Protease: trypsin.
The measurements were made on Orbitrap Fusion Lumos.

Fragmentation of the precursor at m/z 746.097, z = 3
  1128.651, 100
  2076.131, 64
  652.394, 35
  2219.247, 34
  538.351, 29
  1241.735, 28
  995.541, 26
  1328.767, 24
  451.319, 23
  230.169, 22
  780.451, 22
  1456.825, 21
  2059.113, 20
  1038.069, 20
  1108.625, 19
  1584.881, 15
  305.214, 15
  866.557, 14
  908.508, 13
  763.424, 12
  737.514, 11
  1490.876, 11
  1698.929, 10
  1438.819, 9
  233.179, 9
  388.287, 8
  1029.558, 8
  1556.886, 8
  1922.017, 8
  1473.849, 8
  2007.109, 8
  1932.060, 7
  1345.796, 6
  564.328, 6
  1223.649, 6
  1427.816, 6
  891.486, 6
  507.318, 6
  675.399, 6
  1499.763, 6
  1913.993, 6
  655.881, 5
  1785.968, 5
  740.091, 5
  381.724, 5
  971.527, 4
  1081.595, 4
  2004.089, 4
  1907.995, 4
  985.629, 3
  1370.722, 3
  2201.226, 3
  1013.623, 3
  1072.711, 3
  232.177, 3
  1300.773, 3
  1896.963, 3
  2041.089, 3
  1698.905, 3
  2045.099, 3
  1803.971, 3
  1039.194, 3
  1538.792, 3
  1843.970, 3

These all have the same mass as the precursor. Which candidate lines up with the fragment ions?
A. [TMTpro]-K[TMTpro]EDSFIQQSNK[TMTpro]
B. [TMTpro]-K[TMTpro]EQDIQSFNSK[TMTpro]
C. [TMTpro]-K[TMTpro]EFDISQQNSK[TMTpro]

Pick C, [TMTpro]-K[TMTpro]EFDISQQNSK[TMTpro].

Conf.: 0.99
Fragment annotation: [(1128.651, "b4"), (652.394, "y3"), (538.351, "y2"), (1241.735, "b5"), (995.541, "y6"), (1328.767, "b6"), (451.319, "y1"), (780.451, "y4"), (1456.825, "b7"), (1108.625, "y7"), (1584.881, "b8"), (305.214, "whole tag"), (866.557, "b2"), (908.508, "y5"), (763.424, "y4-NH3"), (737.514, "b1"), (1698.929, "b9"), (1438.819, "b7-H2O"), (1556.886, "a8"), (1223.649, "y8"), (891.486, "y5-NH3"), (507.318, "b3 2+"), (1499.763, "y10"), (655.881, "b6-H2O 2+"), (1785.968, "b10"), (740.091, "precursor-H2O 3+"), (381.724, "y4-H2O 2+"), (985.629, "a3"), (1370.722, "y9"), (1013.623, "b3"), (1300.773, "a6")]